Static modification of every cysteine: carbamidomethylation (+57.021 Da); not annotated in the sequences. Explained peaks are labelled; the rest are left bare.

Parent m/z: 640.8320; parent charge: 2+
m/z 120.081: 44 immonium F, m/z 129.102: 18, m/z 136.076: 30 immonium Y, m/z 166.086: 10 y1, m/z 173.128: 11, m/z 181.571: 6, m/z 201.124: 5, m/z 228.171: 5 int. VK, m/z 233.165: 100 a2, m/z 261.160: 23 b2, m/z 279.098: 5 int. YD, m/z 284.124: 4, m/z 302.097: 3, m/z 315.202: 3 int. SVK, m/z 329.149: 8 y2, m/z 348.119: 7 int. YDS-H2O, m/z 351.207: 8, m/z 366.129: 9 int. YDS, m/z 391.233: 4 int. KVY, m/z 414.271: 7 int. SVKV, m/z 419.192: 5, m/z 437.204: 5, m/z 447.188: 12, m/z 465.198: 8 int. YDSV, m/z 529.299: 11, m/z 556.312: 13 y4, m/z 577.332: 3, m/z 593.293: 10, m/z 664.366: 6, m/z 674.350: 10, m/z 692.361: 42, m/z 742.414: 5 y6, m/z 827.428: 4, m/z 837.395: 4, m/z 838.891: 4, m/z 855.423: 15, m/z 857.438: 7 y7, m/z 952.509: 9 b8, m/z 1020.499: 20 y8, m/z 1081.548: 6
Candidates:
  FIYDSVKVYF (prob. 99%)
Modified residues: none
Elemental formula: C65H89N11O16
Mass error: +0.4 ppm
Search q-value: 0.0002
Protein match: Solute carrier family 25 member 3 (SLC25A3, Q00325)
Observed mass: 1279.649 Da
Stretches of unproven order: F1-I2, S5-V6, K7-V8

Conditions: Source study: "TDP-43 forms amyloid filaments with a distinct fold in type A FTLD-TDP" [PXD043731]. This sample is of Homo sapiens origin. Protease: chymotrypsin. Instrument: Orbitrap Eclipse; fragmentation: HCD.